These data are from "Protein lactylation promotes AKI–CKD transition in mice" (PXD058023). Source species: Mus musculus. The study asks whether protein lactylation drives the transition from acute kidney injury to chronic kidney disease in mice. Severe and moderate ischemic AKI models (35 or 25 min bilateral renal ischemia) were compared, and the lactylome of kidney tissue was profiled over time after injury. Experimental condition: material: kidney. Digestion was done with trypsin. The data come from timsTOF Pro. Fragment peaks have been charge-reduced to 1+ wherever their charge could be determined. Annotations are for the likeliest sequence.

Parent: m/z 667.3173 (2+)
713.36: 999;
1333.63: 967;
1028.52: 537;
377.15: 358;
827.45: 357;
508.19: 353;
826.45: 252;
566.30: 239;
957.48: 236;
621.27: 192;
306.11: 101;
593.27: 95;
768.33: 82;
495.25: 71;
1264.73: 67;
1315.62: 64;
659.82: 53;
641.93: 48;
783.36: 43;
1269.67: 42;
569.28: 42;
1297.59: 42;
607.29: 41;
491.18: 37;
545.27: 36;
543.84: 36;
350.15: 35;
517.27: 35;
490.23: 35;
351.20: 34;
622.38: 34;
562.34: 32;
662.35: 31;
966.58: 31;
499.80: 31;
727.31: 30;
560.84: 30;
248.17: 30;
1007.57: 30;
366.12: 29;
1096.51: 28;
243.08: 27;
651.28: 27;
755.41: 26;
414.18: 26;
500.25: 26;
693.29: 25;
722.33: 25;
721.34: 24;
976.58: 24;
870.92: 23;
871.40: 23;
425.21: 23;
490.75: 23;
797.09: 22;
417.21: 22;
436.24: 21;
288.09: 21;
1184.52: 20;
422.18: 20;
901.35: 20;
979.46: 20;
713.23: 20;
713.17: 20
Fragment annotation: b2-H2O at 288.09, b2 at 306.11, y3 at 351.20, b3 at 377.15, y5 at 495.25, b4 at 508.19, y6 at 566.30, b5 at 621.27, y7 at 713.36, b6 at 768.33, y8 at 826.45, y9 at 957.48, y10 at 1028.52, precursor at 1333.63
Rank 1: SW[+31.9898]AMLFASGGFK, probable
Elemental formula: C62H88N14O17S; Mass error: +2.1 ppm; Share of listed intensity explained: 69%; Bonds covered: 7 of 11; Protein: Lambda-crystallin homolog (Cryl1, Q99KP3); Precursor neutral mass: 1332.620 Da; Stretches of unproven order: S1-W2, S8-G9, G10-K12